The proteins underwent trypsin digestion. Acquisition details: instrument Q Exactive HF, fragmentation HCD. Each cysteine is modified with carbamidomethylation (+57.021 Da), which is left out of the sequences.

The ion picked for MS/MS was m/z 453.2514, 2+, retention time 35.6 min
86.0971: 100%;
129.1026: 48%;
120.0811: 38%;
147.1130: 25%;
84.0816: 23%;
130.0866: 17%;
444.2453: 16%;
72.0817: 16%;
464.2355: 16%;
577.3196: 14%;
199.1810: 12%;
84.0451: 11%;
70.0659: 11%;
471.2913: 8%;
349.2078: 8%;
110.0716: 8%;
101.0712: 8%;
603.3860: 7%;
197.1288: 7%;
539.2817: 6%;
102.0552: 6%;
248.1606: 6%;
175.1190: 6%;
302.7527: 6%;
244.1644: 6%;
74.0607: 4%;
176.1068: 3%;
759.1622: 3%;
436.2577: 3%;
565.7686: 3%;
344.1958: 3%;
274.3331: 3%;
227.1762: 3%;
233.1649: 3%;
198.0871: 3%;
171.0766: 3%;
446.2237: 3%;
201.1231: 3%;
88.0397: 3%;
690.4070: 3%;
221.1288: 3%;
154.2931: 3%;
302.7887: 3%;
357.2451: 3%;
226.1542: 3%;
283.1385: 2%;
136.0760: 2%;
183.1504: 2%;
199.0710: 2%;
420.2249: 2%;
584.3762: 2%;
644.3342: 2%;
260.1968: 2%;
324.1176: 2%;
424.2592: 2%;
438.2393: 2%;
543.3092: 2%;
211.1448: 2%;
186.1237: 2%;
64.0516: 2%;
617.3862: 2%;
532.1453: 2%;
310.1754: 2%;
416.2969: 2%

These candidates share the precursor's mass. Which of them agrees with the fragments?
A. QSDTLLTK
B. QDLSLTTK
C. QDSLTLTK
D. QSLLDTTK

It's D: QSLLDTTK. Series b and y, matched ions: 3 for A, 3 for B, 2 for C and 6 for D.

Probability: 99%
Peak identities:
- 86.0971: imm(L/I)
- 129.1026: y1-H2O
- 147.1130: y1
- 84.0816: imm(K-NH3)
- 130.0866: y1-NH3
- 444.2453: prec-H2O(2+)
- 464.2355: y4
- 577.3196: y5
- 199.1810: int(LL-CO)
- 84.0451: imm(Q-NH3)
- 349.2078: y3
- 101.0712: a1
- 539.2817: b5-H2O
- 248.1606: y2
- 74.0607: imm(T)
- 227.1762: int(LL)
- 198.0871: b2-H2O
- 446.2237: y4-H2O
- 201.1231: int(SL)
- 88.0397: imm(D)
- 690.4070: y6
- 199.0710: b2-NH3
- 424.2592: b4-H2O